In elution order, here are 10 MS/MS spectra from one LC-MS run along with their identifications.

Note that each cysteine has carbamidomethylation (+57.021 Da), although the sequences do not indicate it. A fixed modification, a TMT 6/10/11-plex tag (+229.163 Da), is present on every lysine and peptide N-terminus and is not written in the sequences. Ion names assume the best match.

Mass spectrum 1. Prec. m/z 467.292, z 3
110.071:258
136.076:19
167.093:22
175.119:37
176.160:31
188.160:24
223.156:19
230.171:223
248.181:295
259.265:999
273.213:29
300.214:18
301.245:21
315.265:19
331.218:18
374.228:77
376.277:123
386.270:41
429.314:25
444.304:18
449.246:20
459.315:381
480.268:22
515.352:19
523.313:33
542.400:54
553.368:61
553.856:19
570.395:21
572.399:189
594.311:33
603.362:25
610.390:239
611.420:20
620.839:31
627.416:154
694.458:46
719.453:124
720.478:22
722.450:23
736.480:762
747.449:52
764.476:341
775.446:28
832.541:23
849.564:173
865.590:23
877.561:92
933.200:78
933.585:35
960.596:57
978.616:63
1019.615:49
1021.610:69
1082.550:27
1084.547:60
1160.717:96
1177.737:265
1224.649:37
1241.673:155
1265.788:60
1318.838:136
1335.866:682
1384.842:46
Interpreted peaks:
a(5): 736.48
y(2)-CH4SO: 459.32
b(5): 764.48
immonium H: 110.07
b(4)-NH3: 610.39
tag ion: 230.17
y(3)-CH4SO: 572.40
a(6): 849.56
b(4): 627.42
y(1): 376.28
b(6): 877.56
b(5)-NH3++: 374.23
b(3)-NH3: 553.37
b(7)-CH4SO: 960.60
a(3): 542.40
b(5)-NH3: 747.45
b(1): 386.27
y(2): 523.31
a(2): 429.31
b(3): 570.40
Assignment: RALGHLM(+15.99)K (very strong)
Elemental formula: C56[13C]8H112N16[15N]2O14S | Explained intensity: 46%

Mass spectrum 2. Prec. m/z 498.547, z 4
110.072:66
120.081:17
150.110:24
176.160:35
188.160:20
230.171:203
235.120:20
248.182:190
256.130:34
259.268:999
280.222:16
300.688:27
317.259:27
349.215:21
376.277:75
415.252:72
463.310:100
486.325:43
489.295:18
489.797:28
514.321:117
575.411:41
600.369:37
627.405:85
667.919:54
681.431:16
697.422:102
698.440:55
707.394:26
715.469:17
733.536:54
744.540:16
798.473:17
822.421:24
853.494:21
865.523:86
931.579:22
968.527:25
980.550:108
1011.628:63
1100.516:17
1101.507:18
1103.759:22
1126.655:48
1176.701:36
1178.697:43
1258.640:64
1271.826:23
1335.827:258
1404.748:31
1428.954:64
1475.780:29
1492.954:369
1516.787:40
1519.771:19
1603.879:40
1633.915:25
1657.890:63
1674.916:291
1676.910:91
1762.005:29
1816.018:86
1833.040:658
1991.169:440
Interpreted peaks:
prec: 1991.17
tag ion: 230.17
b(4): 980.55
b(3): 865.52
y(1): 376.28
b(6): 1258.64
y(4): 1011.63
y(2): 733.54
y(5): 1126.66
y(7): 1404.75
Assignment: KYDDYDKK (strong)
Elemental formula: C80[13C]16H151N15[15N]4O25 | Explained intensity: 20%

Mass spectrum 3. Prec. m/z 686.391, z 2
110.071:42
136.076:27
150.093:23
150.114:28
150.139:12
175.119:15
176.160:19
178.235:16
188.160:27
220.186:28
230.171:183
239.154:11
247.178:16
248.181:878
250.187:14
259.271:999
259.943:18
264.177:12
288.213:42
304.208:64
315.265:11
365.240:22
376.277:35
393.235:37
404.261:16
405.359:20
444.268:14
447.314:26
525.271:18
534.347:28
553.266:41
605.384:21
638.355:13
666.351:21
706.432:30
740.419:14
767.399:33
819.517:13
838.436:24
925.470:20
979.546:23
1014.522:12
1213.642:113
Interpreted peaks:
tag ion: 230.17
b(2): 553.27
b(1): 393.24
y(1): 376.28
b(4): 767.40
y(5): 706.43
y(3): 534.35
immonium Y: 136.08
y(2): 447.31
b(5): 838.44
y(7): 979.55
a(1): 365.24
b(3): 666.35
y(4): 605.38
b(6): 925.47
a(2): 525.27
y(6): 819.52
a(3): 638.36
Assignment: YCLTASAK (strong)
Elemental formula: C55[13C]8H104N12[15N]2O17S | Explained intensity: 20%

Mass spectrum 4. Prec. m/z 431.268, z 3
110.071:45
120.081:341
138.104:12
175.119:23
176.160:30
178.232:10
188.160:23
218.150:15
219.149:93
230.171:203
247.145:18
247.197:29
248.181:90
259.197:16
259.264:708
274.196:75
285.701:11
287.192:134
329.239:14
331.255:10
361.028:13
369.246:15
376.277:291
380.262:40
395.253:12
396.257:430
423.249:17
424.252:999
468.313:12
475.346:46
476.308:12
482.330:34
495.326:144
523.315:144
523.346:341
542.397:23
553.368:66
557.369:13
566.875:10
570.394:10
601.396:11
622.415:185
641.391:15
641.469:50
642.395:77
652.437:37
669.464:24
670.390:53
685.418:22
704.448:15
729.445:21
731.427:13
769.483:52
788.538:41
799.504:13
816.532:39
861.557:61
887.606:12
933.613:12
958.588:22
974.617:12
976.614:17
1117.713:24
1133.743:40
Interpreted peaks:
b(2): 424.25
a(2): 396.26
immonium F: 120.08
y(2): 523.35
y(1): 376.28
tag ion: 230.17
y(3): 622.42
a(3): 495.33
b(1): 287.19
internal-VF-CO: 219.15
a(4): 642.40
b(4): 670.39
y(4): 769.48
immonium H: 110.07
internal-VF: 247.15
a(1): 259.20
Assignment: GHVFVFK (very strong)
Elemental formula: C58[13C]8H100N12[15N]2O12 | Explained intensity: 63%

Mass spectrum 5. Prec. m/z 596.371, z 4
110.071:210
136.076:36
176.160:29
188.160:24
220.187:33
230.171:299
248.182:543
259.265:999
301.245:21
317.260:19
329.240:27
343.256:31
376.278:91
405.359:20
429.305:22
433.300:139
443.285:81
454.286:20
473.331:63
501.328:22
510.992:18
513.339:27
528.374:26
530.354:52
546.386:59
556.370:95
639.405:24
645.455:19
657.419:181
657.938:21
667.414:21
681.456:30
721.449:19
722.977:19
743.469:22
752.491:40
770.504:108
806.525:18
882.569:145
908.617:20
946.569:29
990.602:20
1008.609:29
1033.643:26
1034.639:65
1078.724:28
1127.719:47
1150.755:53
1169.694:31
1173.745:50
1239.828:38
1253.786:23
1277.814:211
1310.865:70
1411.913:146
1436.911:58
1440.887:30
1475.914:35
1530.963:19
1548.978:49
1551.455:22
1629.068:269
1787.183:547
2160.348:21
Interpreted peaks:
tag ion: 230.17
immonium H: 110.07
b(4): 657.42
y(10)-CH4SO: 1411.91
y(7)-CH4SO: 882.57
y(2): 433.30
b(5): 770.50
b(3): 556.37
y(1): 376.28
b(2): 443.29
y(9)-CH4SO: 1310.87
y(3): 546.39
b(9): 1436.91
internal-TAK: 530.35
y(11)-CH4SO: 1548.98
b(5)-H2O: 752.49
y(8)-CH4SO: 1239.83
y(10): 1475.91
b(7): 1008.61
y(7): 946.57
b(1): 329.24
a(3): 528.37
b(4)-H2O: 639.41
a(1): 301.25
internal-HTAK: 667.41
b(7)-H2O: 990.60
b(6)++: 454.29
y(4): 645.46
Assignment: VNITIHTAKPGM(+15.99)VIGK (strong)
Elemental formula: C99[13C]12H191N24[15N]3O27S | Explained intensity: 38%

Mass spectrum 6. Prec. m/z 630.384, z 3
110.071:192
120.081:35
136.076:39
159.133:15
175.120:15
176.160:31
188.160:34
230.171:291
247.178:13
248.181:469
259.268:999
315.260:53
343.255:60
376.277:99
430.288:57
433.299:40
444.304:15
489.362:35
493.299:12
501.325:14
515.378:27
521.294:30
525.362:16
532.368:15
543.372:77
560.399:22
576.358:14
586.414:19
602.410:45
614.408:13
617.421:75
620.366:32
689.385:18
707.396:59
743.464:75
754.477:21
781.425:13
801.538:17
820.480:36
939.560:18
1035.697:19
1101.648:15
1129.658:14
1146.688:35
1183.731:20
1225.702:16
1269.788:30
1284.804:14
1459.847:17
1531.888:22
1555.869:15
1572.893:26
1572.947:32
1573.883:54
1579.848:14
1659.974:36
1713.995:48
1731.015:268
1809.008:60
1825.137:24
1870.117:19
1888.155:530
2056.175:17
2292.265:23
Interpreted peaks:
tag ion: 230.17
y(1): 376.28
y(5): 743.46
b(5): 707.40
y(2): 433.30
b(6): 820.48
b(9): 1146.69
immonium F: 120.08
y(13): 1572.95
b(4): 620.37
b(3): 521.29
y(10): 1269.79
b(5)-H2O: 689.39
y(7)-NH3: 939.56
y(3): 532.37
b(9)-NH3: 1129.66
a(3): 493.30
Assignment: SGFVSIIGRPNVGK (strong)
Elemental formula: C80[13C]8H147N21[15N]2O22 | Explained intensity: 19%

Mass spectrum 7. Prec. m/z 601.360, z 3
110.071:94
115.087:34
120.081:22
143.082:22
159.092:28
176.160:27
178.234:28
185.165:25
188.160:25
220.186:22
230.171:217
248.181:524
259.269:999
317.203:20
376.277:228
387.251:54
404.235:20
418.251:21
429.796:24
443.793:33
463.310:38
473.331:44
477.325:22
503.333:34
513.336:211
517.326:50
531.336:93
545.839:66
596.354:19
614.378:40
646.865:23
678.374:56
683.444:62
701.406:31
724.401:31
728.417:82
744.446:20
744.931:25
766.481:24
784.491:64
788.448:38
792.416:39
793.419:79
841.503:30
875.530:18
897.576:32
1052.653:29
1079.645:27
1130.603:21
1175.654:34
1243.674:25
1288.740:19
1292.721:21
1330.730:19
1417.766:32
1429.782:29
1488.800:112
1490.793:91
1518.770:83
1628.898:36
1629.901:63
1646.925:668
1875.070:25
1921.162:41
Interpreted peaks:
y(1): 376.28
tag ion: 230.17
y(2): 513.34
immonium H: 110.07
b(3): 531.34
b(5)-CH4SO: 728.42
y(5): 784.49
y(4): 683.44
b(4): 678.37
b(4)-CH4SO: 614.38
b(5): 792.42
y(6): 897.58
b(6)-CH4SO: 841.50
y(5)-H2O: 766.48
b(2): 418.25
b(1): 317.20
Assignment: STLM(+15.99)NILTGLHK (very strong)
Elemental formula: C74[13C]8H142N18[15N]2O22S | Explained intensity: 26%

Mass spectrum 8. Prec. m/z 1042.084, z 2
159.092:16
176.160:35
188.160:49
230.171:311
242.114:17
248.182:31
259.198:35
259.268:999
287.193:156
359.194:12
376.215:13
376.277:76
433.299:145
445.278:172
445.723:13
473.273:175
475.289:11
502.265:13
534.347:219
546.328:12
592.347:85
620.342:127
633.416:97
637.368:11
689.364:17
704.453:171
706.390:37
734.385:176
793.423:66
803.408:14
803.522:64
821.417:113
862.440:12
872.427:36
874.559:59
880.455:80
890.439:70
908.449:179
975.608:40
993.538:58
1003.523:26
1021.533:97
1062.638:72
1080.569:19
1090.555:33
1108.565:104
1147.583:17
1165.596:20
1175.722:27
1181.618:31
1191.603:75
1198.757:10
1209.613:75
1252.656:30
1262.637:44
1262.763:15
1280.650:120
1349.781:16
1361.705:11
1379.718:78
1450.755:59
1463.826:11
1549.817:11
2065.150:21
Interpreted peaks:
tag ion: 230.17
y(3): 534.35
b(6): 908.45
b(4): 734.39
b(2): 473.27
a(2): 445.28
y(5): 704.45
b(1): 287.19
y(2): 433.30
b(3): 620.34
b(10): 1280.65
b(5): 821.42
b(8): 1108.57
y(4): 633.42
b(7): 1021.53
a(3): 592.35
a(6): 880.46
b(11): 1379.72
y(1): 376.28
b(9): 1209.61
b(9)-H2O: 1191.60
y(9): 1062.64
b(6)-H2O: 890.44
a(5): 793.42
y(6): 803.52
y(7): 874.56
b(12): 1450.76
a(7): 993.54
b(10)-H2O: 1262.64
y(8): 975.61
a(4): 706.39
a(1): 259.20
b(8)-H2O: 1090.56
a(9): 1181.62
a(10): 1252.66
y(10): 1175.72
b(7)-H2O: 1003.52
a(8): 1080.57
immonium W: 159.09
y(12): 1349.78
y(11): 1262.76
b(5)-H2O: 803.41
internal-STAV: 359.19
y(13): 1463.83
b(11)-H2O: 1361.71
b(13): 1549.82
Assignment: GWFNSSLSTAVAVTGK (very strong)
Elemental formula: C89[13C]8H153N21[15N]2O27 | Explained intensity: 74%

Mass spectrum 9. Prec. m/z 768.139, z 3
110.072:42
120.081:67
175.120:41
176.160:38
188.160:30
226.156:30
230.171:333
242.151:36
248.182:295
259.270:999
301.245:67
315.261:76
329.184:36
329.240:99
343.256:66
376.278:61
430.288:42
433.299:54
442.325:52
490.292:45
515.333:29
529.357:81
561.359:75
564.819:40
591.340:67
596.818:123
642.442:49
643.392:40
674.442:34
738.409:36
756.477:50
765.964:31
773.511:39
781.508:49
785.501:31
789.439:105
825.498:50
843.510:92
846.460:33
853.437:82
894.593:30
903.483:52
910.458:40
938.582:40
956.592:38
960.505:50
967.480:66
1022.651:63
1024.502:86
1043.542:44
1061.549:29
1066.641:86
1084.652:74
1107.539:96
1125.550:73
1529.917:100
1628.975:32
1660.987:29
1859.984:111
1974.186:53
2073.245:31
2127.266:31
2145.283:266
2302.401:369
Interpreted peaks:
tag ion: 230.17
b(10): 1529.92
b(1): 329.24
b(3): 529.36
y(3): 561.36
a(1): 301.25
y(1): 376.28
y(2): 433.30
y(14): 1974.19
b(2): 442.33
b(4): 642.44
y(5): 773.51
y(4): 674.44
b(11): 1628.98
y(11): 1660.99
Assignment: VISIWSAAKDVIQGK (very strong)
Elemental formula: C98[13C]12H183N22[15N]3O27 | Explained intensity: 21%

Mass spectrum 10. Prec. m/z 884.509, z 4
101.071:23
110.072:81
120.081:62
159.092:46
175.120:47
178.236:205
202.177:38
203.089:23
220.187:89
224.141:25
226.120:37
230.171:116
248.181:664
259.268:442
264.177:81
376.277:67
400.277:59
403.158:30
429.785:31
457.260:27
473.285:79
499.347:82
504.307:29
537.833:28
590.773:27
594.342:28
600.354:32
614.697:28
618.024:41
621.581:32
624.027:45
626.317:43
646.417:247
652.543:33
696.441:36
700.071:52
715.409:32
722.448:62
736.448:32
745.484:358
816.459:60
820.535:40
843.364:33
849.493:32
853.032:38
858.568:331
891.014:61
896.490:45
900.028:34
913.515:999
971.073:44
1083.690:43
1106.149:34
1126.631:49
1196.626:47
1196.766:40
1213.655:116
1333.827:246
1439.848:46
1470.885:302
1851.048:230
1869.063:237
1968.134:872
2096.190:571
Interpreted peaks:
y(8): 913.52
b(16): 1968.13
b(17): 2096.19
b(5): 745.48
b(6): 858.57
b(11): 1470.89
b(4): 646.42
b(10): 1333.83
b(15): 1869.06
b(15)-H2O: 1851.05
y(11): 1213.66
tag ion: 230.17
b(3): 499.35
immonium H: 110.07
y(4): 473.29
immonium F: 120.08
b(14)-NH3++: 891.01
y(7): 816.46
b(2): 400.28
y(10): 1126.63
y(1): 175.12
y(11)-NH3: 1196.63
y(8)-NH3: 896.49
internal-PETAVQ: 626.32
b(8): 1083.69
b(9): 1196.77
internal-PQ: 226.12
y(6): 715.41
y(8)++: 457.26
immonium Q: 101.07
Assignment: VAVFVLPQIHHPETAVQIISNVPTLENAIR (very strong)
Elemental formula: C159[13C]4H265N42[15N]O44 | Explained intensity: 69%

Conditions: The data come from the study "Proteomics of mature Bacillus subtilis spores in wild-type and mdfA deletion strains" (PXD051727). The specimen is from Bacillus subtilis PY79. Sample details: strain: PY79; material: mature spores; extract: high pH reversed-phase peptide fraction; fraction: 8. The digestion used trypsin. The spectra were recorded on Orbitrap Fusion.